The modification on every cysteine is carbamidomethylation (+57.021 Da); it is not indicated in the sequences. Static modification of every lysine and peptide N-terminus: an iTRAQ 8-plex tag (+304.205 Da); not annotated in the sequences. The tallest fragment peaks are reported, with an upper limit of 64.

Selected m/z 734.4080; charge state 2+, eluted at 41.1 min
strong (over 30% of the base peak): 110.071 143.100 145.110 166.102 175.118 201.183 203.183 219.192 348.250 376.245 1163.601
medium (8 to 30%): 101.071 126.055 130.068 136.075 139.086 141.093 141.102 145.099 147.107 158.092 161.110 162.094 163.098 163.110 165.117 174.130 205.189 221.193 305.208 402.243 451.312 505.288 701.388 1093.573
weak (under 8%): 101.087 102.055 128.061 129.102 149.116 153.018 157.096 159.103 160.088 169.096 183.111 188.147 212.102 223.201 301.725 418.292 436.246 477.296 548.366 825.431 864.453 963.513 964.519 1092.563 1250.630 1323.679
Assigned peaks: [(175.118, "y1 +R"), (402.243, "y3 +QV"), (701.388, "y6 +GIE"), (864.453, "y7 +Y"), (963.513, "y8 +V"), (1092.563, "y9 +E"), (376.245, "b1 +A"), (505.288, "b2 +E"), (158.092, "y1-NH3"), (348.250, "a1"), (477.296, "a2"), (101.071, "imm Q"), (102.055, "imm E"), (136.075, "imm Y"), (305.208, "cleaved tag")]
What it could be:
1. AEVYGIEQVR | 99%
Modifications: only the fixed ones | Calculated mass: 1466.8036 Da | Mass error: -1.5 ppm | Explained intensity: 24% | Bond coverage: 6 of 9 | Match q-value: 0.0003 | Protein match: E1 ubiquitin-activating enzyme (Uba1, Q8T0L3) | Location: 908-917 | Species: Drosophila melanogaster

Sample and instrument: Material from Drosophila melanogaster was analysed. Conditions of this sample: material: male reproductive system (testis, accessory gland, ejaculatory duct, ejaculatory bulb); extract: TiO2 phosphopeptide enrichment; mixed conditions: Wolbachia wMel-infected and uninfected males, 3 replicates each. Enzyme used for proteolysis: trypsin. Setup: Q Exactive HF, HCD.